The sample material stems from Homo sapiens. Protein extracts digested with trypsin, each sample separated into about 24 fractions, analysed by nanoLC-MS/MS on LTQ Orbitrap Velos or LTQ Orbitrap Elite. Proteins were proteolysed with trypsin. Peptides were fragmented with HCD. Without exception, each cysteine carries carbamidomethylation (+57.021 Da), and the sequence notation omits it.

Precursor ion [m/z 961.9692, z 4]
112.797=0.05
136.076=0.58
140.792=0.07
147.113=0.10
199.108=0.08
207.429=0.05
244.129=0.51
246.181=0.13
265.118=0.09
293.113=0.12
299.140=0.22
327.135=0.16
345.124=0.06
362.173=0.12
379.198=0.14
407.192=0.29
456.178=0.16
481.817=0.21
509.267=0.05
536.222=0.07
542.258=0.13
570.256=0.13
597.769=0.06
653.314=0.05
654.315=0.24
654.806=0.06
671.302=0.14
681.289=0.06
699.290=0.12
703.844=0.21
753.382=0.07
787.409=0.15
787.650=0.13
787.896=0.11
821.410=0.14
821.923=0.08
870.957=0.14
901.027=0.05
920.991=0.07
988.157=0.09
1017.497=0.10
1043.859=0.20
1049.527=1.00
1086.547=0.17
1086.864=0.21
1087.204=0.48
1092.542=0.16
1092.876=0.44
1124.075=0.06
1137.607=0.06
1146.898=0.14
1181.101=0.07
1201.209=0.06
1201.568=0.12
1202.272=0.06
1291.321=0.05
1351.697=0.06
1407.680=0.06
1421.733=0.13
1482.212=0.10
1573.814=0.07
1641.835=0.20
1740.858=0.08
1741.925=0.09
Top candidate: SGVYYEPSCTQNVNHGVLVVGYGDLNGKEYWLVK - very likely, 90%
Monoisotopic mass: 3843.8567 Da
Share of listed intensity explained: 60%
Residues the ladder does not order: S1-V3, P7-S8, C9-V13, N14-V19, G21-Y22, G23-L32
Ion assignments: Y immonium = 136.076; y1 = 147.113; b3 = 244.129; y2 = 246.181; internal YE-CO = 265.118; internal YE = 293.113; internal YY-CO = 299.140; internal YY = 327.135; internal PSC = 345.124; a4 = 379.198; b4 = 407.192; internal YYE = 456.178; a5 = 542.258; b5 = 570.256; a6 = 671.302; b6-H2O = 681.289; b6 = 699.290; y21+++ = 787.409; y14++ = 821.410; y15++ = 870.957; y26+++ = 988.157; y28+++ = 1049.527; y29+++ = 1092.542; y29+++ M+1 = 1092.876; y30+++ = 1146.898; y12 = 1421.733; y28++ = 1573.814; y14 = 1641.835